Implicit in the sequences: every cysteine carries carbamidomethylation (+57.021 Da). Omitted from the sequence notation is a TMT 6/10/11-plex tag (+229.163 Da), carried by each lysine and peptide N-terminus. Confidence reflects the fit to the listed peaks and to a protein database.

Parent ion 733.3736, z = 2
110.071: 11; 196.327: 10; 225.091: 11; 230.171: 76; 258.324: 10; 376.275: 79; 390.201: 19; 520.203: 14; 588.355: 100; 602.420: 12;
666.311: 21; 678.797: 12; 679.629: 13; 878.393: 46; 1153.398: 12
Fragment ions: y1 = 376.275, y3 = 588.355, b1 = 390.201, b3 = 666.311, b5 = 878.393, intact tag = 230.171
Sequence: CFEPDPDK (95%)
Formula: C59[13C]8H102N12[15N]2O20S
Calculated mass: 1464.7325 Da
Explained intensity: 76%
Bonds covered: 4 of 7
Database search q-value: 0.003
Species: Homo sapiens
Order not shown by the fragments: F2-E3, P4-D5, P6-D7

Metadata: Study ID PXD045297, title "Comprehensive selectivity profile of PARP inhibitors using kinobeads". Sampled organism(s): Homo sapiens. Conditions of this sample: material: lysate mix of HEK293, K-562, HepG2 cells and placenta; method: kinobeads pull-down, TMT labelled. The protease used was trypsin.